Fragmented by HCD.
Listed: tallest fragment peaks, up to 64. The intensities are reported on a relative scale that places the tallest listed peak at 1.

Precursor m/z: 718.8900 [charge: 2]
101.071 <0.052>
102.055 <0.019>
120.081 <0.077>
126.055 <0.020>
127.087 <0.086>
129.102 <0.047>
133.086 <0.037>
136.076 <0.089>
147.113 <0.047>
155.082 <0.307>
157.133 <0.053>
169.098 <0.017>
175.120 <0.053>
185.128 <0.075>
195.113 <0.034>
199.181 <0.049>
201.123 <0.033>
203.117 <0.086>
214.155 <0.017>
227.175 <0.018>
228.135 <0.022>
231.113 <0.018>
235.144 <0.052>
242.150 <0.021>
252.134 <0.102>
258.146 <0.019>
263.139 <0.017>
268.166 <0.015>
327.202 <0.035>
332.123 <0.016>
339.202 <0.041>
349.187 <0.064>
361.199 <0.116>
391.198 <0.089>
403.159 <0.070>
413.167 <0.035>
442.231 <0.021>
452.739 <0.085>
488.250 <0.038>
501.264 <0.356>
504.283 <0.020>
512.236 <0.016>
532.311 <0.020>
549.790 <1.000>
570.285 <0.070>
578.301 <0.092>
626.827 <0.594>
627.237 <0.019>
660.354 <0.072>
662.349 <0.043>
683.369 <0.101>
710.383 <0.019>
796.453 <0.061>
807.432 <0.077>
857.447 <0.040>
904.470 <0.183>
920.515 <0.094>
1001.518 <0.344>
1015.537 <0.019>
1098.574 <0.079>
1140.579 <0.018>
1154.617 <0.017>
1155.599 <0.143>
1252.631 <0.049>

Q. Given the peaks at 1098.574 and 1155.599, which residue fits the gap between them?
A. The spacing comes out at 57.025. That corresponds to glycine (G), residue mass 57.021.

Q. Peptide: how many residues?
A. It contains 13 residues.

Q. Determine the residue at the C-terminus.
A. R, arginine.

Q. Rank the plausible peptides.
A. LAPGPPPFGLEWR (prob. 99%)

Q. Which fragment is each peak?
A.
- 102.06: imm(E)
- 120.08: imm(F)
- 127.09: internal PG-28
- 155.08: internal PG
- 157.13: a2
- 169.10: internal AP
- 175.12: y1
- 185.13: b2
- 195.11: internal PP
- 252.13: internal PGP
- 339.20: b4
- 349.19: internal PGPP
- 361.20: y2
- 452.74: y7^2
- 501.26: y8^2
- 549.79: y9^2
- 578.30: y10^2
- 626.83: y11^2
- 660.35: y5
- 662.35: y12^2
- 710.38: precursor-17^2
- 904.47: y7
- 1001.52: y8
- 1098.57: y9
- 1155.60: y10
- 1252.63: y11

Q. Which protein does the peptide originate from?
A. Tapasin (TAPBP, O15533), residues 195 to 207.

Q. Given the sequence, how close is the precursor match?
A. With a calculated m/z of 718.8879, the error comes to +2.9 ppm.

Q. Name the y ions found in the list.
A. y1, y2, y5, y7, y8, y9, y10, y11 and y12.

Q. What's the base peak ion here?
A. m/z 549.790 is identified as y9^2, representing the last 9 residues (PPPFGLEWR), charge 2+.